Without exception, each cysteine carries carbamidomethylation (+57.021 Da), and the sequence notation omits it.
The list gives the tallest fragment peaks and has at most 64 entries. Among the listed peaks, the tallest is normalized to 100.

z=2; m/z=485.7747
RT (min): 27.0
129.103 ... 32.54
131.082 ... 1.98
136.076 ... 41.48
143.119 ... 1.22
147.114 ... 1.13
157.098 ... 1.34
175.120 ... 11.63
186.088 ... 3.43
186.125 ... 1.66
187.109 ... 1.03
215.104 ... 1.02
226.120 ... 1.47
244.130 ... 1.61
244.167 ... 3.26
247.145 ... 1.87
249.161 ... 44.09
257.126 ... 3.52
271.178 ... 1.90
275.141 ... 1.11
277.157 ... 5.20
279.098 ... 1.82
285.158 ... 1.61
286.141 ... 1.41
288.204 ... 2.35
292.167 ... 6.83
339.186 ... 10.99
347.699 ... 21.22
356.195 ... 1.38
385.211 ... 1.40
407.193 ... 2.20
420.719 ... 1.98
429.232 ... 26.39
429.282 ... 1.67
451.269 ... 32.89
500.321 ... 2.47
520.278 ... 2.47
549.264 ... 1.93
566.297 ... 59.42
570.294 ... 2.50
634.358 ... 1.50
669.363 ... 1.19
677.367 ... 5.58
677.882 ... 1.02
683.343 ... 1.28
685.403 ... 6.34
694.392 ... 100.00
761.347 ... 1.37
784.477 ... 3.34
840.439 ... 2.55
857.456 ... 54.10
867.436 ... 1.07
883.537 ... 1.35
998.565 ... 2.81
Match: IYKDYIR (0.99)
Modified residues: none | Formula: C46H71N11O12 | Monoisotopic mass: 969.5284 Da | Mass error: +6.7 ppm | Matched intensity: 83% | Bonds covered: 6 of 6 | Protein match: Bone morphogenetic protein 7 (BMP7, P18075) | Protein positions: 176-182 | Protein's organism: Homo sapiens
Interpreted peaks: 136.08 [imm(Y)]; 175.12 [y1]; 244.13 [KD internal]; 249.16 [a2]; 271.18 [y2-NH3]; 275.14 [y4-NH3^2]; 277.16 [b2]; 279.10 [DY internal]; 288.20 [y2]; 292.17 [YK internal]; 339.19 [y5-NH3^2]; 347.70 [y5^2]; 407.19 [YKD internal]; 420.72 [y6-NH3^2]; 429.23 [y6^2]; 451.27 [y3]; 520.28 [b4]; 549.26 [y4-NH3]; 566.30 [y4]; 677.37 [y5-NH3]; 683.34 [b5]; 694.39 [y5]; 857.46 [y6]

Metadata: Species: Homo sapiens. The proteins were cleaved with trypsin. Method used for fragmentation: HCD.